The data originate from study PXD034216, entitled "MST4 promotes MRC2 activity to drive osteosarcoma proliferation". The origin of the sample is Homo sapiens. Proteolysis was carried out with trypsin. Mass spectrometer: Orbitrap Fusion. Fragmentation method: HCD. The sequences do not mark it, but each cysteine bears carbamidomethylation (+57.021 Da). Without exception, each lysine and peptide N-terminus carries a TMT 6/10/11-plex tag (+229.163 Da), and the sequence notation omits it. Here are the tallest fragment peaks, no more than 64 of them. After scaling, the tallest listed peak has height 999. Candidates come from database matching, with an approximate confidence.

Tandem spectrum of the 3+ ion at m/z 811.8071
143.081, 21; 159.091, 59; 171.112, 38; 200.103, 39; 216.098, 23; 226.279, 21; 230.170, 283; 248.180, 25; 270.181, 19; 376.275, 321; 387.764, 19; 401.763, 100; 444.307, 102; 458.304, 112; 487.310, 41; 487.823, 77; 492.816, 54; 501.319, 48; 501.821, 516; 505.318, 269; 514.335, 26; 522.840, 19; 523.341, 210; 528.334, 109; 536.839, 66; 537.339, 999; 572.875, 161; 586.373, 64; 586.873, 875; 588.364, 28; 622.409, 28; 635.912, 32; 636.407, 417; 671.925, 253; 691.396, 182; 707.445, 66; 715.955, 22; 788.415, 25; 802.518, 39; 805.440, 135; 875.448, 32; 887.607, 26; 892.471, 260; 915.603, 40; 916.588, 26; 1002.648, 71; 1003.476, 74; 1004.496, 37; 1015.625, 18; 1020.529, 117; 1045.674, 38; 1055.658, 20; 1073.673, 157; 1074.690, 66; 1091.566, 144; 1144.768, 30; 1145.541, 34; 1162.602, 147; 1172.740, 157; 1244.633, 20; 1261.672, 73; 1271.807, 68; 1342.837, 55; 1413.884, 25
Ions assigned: y1 +K (376.275), y2 +E (505.318), y3 +W (691.396), y4 +N (805.440), y5 +S (892.471), y6 +Q (1020.529), y7 +A (1091.566), y8 +A (1162.602), y9 +V (1261.672), b3 +KTN (802.518), b3(2+) (401.763), b4 +L (915.603), b4(2+) (458.304), b5(2+) +S (501.821), b6 +A (1073.673), b6(2+) (537.339), b7 +V (1172.740), b7(2+) (586.873), b8 +V (1271.807), b8(2+) (636.407), b9 +A (1342.837), b9(2+) (671.925), b10 +A (1413.884), b10(2+) (707.445), y2-H2O (487.310), y4-NH3 (788.415), y5-NH3 (875.448), b5-H2O(2+) (492.816), b6-H2O (1055.658), b6-H2O(2+) (528.334), a4 (887.607), a6 (1045.674), int. AA (143.081), int. AV (171.112), int. AQ (200.103), int. TN (216.098), int. AVV (270.181), Imm-W (159.091), tag ion (230.170)
Possible sequences:
#1 KTNLSAVVAAQSNWEK | 0.99
Modifications: only the fixed ones
Formula: C100[13C]12H184N25[15N]3O31
Precursor error: -0.1 ppm
Share of listed intensity explained: 83%
Backbone bonds with an ion: 13 of 15
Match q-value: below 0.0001
Source protein: Signal recognition particle subunit SRP72 (SRP72, O76094)
Species: Homo sapiens
Neutral mass: 2432.399 Da